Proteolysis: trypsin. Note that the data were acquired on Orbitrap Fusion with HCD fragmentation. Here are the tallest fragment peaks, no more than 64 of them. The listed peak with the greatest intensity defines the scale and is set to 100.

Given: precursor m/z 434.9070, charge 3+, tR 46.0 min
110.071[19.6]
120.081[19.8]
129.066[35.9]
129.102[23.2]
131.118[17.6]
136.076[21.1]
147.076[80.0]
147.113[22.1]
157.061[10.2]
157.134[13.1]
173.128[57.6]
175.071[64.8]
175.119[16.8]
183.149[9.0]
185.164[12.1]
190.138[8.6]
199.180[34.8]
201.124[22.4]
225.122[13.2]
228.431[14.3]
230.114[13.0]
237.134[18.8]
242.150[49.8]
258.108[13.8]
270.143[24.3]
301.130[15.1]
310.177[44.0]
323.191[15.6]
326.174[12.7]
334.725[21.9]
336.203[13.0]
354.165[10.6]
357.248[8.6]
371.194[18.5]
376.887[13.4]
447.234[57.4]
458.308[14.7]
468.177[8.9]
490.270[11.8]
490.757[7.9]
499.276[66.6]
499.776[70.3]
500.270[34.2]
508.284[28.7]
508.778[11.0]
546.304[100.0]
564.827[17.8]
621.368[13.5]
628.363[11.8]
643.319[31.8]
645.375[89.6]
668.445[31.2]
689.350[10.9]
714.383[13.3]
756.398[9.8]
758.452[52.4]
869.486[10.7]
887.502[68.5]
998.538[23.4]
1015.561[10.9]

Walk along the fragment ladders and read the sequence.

Precursor record: m/z 434.9070 | charge 3+ | neutral mass 1301.699 Da.

y series read C-terminus first; origin at water plus a proton (19.018):
y1 147.113: +128.095 = K
y2 310.177: +163.064 = Y
y3 447.234: +137.057 = H
y4 546.304: +99.070 = V
y5 645.375: +99.071 = V
y6 758.452: +113.077 = L/I
y7 887.502: +129.050 = E
y8 1015.561: +128.059 = Q
Mass difference, last y ion to MH+: 287.15 = perhaps M + R, or T + W (order unknown)

Sequence with mass gaps: [287.15 Da]QELVVHYK. Mass does not tell L from I, so L stands for either.

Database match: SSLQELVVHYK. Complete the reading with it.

287.15 Da is SSL, whose residues add up to 287.148.
Whole peptide: calculated 1301.698 Da, measured 1301.699.

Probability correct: 0.99
Peak assignments: 110.071 = H immonium | 129.102 = y1-18 | 136.076 = Y immonium | 147.076 = a2 | 147.113 = y1 | 157.061 = b2-18 | 173.128 = int. SL-28 | 175.071 = b2 | 201.124 = int. SL | 230.114 = int. QE-28 | 237.134 = int. VH | 242.150 = int. LQ | 258.108 = int. QE | 270.143 = b3-18 | 301.130 = int. HY | 310.177 = y2 | 323.191 = y5^2+ | 336.203 = int. VVH | 371.194 = int. LQE | 376.887 = y9^3+ | 447.234 = y3 | 499.276 = y8-18^2+ | 499.776 = y8-17^2+ | 508.284 = y8^2+ | 546.304 = y4 | 564.827 = y9^2+ | 645.375 = y5 | 758.452 = y6 | 869.486 = y7-18 | 887.502 = y7 | 998.538 = y8-17 | 1015.561 = y8